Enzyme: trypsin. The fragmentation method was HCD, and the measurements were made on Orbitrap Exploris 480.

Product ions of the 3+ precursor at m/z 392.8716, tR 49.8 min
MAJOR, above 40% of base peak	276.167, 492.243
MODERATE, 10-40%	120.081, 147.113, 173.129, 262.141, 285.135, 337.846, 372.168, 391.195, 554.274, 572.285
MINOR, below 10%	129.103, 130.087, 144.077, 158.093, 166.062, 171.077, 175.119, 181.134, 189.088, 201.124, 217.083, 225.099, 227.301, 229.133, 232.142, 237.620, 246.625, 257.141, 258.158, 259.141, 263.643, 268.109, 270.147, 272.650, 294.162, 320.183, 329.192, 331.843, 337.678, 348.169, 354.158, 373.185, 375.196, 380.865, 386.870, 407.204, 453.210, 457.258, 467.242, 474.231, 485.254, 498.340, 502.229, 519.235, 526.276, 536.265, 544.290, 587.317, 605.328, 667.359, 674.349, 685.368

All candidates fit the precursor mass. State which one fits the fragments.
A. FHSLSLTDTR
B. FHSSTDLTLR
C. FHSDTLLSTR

A - FHSLSLTDTR. b and y ion matches: 11 for A, 3 for B and 4 for C.

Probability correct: 0.99
Fragment matches: 120.081 = Imm-F | 158.093 = y1-NH3 | 173.129 = internal-SL-CO | 175.119 = y1 | 189.088 = internal-TD-CO | 201.124 = internal-SL | 217.083 = internal-TD | 225.099 = internal-HS | 237.620 = y4-H2O++ | 246.625 = y4++ | 257.141 = a2 | 258.158 = y2-H2O | 259.141 = y2-NH3 | 276.167 = y2 | 285.135 = b2 | 294.162 = y5-H2O++ | 337.678 = y6-H2O++ | 354.158 = b3-H2O | 372.168 = b3 | 373.185 = y3-H2O | 386.870 = precursor-H2O+++ | 391.195 = y3 | 457.258 = a4 | 467.242 = b4-H2O | 474.231 = y4-H2O | 485.254 = b4 | 492.243 = y4 | 544.290 = a5 | 554.274 = b5-H2O | 572.285 = b5 | 587.317 = y5-H2O | 605.328 = y5 | 667.359 = b6-H2O | 674.349 = y6-H2O | 685.368 = b6